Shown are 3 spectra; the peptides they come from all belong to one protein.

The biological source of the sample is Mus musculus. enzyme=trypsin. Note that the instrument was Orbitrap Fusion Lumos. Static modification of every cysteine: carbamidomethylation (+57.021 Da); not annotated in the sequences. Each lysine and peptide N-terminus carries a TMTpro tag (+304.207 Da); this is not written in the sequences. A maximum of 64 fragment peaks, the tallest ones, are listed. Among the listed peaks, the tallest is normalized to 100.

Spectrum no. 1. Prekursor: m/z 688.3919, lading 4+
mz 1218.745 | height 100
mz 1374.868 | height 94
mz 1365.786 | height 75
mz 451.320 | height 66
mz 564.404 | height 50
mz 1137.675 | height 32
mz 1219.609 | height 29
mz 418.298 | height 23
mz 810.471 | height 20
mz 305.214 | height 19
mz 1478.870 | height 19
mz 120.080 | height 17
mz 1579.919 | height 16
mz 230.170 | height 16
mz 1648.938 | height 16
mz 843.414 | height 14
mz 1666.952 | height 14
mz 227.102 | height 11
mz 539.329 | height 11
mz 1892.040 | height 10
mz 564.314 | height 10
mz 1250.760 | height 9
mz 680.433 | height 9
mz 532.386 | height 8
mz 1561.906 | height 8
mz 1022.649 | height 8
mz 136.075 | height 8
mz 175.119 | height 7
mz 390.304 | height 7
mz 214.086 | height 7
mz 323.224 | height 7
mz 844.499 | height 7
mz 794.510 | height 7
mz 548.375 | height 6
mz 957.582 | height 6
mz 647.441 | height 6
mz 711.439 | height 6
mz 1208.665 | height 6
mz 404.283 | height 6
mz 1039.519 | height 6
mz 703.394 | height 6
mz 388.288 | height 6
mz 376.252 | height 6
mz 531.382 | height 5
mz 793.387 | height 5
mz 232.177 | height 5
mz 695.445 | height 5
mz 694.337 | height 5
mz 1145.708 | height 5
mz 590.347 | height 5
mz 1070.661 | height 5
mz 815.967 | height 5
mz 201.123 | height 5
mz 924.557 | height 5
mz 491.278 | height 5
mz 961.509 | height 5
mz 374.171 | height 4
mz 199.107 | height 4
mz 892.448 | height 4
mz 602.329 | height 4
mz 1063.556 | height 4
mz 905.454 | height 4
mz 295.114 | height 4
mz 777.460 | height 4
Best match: EGVKDIDITSPEFM(ox)IK (high, 99%)
Fragment annotation: 451.320 [y1], 564.404 [y2], 711.439 [y3], 491.278 [b2], 590.347 [b3], 1022.649 [b4], 1137.675 [b5], 1250.760 [b6], 1365.786 [b7], 1478.870 [b8], 1579.919 [b9], 1666.952 [b10], 647.441 [y3-CH4SO], 794.510 [y4-CH4SO], 1561.906 [b9-H2O], 1648.938 [b10-H2O], 374.171 [PEF internal], 120.080 [imm F], 305.214 [intact tag]

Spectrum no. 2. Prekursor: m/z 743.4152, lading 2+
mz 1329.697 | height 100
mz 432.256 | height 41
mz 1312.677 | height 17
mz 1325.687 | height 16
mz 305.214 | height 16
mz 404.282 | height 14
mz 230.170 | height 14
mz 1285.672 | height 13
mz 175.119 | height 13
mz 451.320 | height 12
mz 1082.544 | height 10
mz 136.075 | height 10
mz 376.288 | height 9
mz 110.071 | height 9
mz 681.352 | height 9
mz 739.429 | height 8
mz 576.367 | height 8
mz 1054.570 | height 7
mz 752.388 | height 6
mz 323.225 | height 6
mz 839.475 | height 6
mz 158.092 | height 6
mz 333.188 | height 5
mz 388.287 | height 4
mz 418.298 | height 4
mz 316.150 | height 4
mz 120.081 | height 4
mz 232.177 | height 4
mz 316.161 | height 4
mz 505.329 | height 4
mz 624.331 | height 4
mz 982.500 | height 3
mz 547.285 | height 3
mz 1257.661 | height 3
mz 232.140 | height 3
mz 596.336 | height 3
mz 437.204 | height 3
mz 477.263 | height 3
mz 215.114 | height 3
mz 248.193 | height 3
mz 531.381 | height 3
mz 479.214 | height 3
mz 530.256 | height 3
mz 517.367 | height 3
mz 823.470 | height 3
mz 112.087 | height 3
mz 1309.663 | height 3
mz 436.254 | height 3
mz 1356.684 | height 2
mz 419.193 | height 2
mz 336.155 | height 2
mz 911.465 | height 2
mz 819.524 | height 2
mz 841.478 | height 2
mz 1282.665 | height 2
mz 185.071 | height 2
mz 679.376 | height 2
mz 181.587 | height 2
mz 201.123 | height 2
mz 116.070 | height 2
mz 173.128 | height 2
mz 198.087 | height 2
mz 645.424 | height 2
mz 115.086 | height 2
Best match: VTAYTVDVTGR (high, 99%)
Fragment annotation: 175.119 [y1], 232.140 [y2], 333.188 [y3], 432.256 [y4], 547.285 [y5], 1082.544 [y10], 404.282 [b1], 505.329 [b2], 576.367 [b3], 739.429 [b4], 1054.570 [b7], 158.092 [y1-NH3], 215.114 [y2-NH3], 316.161 [y3-NH3], 530.256 [y5-NH3], 376.288 [a1], 316.150 [TVD internal], 336.155 [TAY internal], 437.204 [TAYT internal], 479.214 [YTVD internal], 112.087 [imm R-NH3], 136.075 [imm Y], 305.214 [intact tag]

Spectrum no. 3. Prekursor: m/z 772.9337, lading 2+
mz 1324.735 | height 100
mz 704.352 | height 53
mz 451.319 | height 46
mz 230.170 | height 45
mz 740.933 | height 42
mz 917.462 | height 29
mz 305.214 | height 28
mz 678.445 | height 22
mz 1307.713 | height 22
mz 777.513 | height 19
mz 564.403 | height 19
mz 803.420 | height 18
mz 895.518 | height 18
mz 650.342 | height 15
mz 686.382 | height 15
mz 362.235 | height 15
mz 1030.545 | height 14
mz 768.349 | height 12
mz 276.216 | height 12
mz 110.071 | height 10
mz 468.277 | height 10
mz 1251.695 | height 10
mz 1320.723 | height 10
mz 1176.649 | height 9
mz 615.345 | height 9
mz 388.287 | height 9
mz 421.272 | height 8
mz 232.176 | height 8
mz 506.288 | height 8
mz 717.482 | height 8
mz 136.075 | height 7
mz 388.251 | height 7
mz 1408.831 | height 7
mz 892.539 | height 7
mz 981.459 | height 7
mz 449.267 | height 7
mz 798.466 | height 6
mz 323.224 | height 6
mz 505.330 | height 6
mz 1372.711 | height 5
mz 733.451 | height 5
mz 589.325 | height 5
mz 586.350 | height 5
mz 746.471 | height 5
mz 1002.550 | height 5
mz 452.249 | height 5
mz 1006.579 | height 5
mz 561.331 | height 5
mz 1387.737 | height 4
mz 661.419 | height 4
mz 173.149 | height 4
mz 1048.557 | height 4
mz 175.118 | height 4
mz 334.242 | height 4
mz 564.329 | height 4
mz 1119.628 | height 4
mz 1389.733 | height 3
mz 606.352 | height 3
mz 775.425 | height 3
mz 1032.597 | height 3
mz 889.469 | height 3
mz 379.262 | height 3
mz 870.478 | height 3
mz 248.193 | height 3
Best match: GSGM(ox)DVNLK (high, 99%)
Fragment annotation: 451.319 [y1], 564.403 [y2], 678.445 [y3], 777.513 [y4], 892.539 [y5], 362.235 [b1], 449.267 [b2], 506.288 [b3], 768.349 [b5], 981.459 [b7], 661.419 [y3-NH3], 1032.597 [y7-CH4SO], 1119.628 [y8-CH4SO], 589.325 [b4-CH4SO], 704.352 [b5-CH4SO], 803.420 [b6-CH4SO], 917.462 [b7-CH4SO], 1030.545 [b8-CH4SO], 334.242 [a1], 421.272 [a2], 740.933 [parent-CH4SO^2+], 305.214 [intact tag]

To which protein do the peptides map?
AHNAK nucleoprotein (Ahnak, E9Q616).